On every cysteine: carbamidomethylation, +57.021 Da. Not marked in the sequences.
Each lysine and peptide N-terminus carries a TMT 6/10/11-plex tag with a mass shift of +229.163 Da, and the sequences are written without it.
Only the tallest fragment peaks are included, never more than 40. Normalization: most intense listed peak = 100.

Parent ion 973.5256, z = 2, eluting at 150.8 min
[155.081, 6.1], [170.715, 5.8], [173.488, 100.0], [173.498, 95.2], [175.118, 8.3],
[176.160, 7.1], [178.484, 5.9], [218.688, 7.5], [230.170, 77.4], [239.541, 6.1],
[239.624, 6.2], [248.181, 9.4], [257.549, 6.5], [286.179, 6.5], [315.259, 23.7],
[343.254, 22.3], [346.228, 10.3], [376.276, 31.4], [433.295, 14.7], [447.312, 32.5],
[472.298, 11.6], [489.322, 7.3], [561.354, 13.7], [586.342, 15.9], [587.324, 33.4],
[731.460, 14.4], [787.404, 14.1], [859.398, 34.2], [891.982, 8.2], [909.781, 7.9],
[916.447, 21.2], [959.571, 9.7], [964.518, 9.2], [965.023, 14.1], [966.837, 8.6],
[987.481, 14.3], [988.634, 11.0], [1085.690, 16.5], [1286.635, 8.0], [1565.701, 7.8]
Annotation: y1 +K (376.276), y2 +A (447.312), y3 +N (561.354), y5 +AV (731.460), y7 +VE (959.571), b1 +L (343.254), b2 +Q(+0.98) (472.298), b3 +D (587.324), b5 +AE (787.404), b6 +E (916.447), b7 +A (987.481), b10 +VEA (1286.635), a1 (315.259), parent-H2O^2+ (964.518), parent-NH3^2+ (965.023), intact tag (230.170)
Rank 1: LQ(+0.98)DAEEAVEAVNAK
Probability: 0.99
Other candidates: none
PTMs: deamidation on Q2 | Chemical formula: C78[13C]8H142N18[15N]2O30 | Calculated monoisotopic mass: 1945.0410 Da | Precursor error: -2.2 ppm | Intensity explained: 46% | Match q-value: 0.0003 | Observed mass: 1945.037 Da

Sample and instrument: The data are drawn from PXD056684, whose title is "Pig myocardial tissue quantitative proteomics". The material is from Sus scrofa domesticus. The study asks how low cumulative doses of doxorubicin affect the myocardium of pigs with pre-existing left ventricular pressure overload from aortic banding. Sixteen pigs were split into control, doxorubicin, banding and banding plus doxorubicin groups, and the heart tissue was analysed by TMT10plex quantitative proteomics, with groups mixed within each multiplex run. Conditions of this sample: strain: Large White; material: myocardial tissue. Digested with trypsin. How were the spectra acquired? On Orbitrap Fusion, using HCD.